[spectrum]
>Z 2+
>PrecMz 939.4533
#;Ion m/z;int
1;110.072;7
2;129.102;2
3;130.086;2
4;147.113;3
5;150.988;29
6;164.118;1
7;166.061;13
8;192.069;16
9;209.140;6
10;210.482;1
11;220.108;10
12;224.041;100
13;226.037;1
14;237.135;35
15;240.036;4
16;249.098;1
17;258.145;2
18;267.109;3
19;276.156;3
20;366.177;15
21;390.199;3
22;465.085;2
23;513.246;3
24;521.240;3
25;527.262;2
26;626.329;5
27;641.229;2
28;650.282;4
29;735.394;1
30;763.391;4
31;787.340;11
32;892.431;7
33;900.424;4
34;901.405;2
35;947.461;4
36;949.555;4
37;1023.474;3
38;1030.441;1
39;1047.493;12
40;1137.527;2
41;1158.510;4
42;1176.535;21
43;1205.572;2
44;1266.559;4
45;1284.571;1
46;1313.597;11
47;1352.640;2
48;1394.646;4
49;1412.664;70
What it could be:
1. SSITHFSSDQNRELEK: probable
Modifications: none; Molecular formula: C78H124N24O30; Error: +0.3 ppm; Explained intensity: 5%; From protein: Uncharacterized protein YddK (yddK, P96648); Protein positions: 99-114
Annotated peaks: 147.113 is y1+ | 276.156 is y2+ | 1205.572 is y10+ | 1352.640 is y11+ | 129.102 is y1-H2O+ | 130.086 is y1-NH3+ | 258.145 is y2-H2O+ | 110.072 is immonium H

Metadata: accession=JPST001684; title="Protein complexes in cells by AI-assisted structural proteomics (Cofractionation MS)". Organism(s): Bacillus subtilis subsp. subtilis str. 168. Digestion protease: trypsin. The experiment used Q Exactive as its mass spectrometer.